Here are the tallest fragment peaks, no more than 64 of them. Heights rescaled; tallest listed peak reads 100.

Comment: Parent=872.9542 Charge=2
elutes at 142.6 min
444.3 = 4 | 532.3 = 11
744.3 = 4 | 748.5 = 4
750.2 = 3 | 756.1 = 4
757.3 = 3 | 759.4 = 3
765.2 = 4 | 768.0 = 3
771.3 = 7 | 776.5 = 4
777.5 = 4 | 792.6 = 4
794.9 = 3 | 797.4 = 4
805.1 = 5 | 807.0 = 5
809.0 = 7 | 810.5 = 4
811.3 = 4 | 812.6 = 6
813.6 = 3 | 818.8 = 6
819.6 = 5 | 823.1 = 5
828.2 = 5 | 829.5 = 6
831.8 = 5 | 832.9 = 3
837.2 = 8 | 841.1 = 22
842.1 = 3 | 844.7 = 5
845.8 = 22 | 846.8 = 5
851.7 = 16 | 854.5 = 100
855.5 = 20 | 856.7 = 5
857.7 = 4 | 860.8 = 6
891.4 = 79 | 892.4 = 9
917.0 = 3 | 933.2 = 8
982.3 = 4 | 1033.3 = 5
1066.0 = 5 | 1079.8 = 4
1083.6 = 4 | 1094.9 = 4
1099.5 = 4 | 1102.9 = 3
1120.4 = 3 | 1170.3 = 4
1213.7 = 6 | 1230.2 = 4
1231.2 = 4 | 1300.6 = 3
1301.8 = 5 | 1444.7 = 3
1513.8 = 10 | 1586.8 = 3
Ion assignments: 444.3 y4 | 854.5 y8 | 1213.7 y11 +PFD | 1300.6 y12 +S | 1444.7 y14 +SG | 532.3 b4 | 776.5 b6 +PF | 891.4 b7 +D | 1301.8 b11 | 1513.8 b13 +PD | 1099.5 y10-NH3 | 855.5 y8 M+1 | 892.4 b7 M+1
Possible sequences:
- [TMT6plex]-ASGSPFDPVTLPDGR - 0.99
Chemical formula: C74[13C]4H122N19[15N]O25 | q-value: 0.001 | From protein: NADP-dependent malic enzyme (Me1, P06801) | Residues: 431-445 | Taxon: Mus musculus | Measured neutral mass: 1743.894 Da | Peptide ends: one end was not made by the enzyme | Order not shown by the fragments: S2-G3, P5-F6, P8-L11, P12-D13, G14-R15

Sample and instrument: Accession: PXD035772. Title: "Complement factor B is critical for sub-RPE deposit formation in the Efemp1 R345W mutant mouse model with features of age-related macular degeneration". Organism: Mus musculus. Peptides were generated by digestion with trypsin. For these measurements the instrument was Orbitrap Fusion Lumos and fragmentation was done by CID. Expect fragment mass errors of up to 0.5 m/z.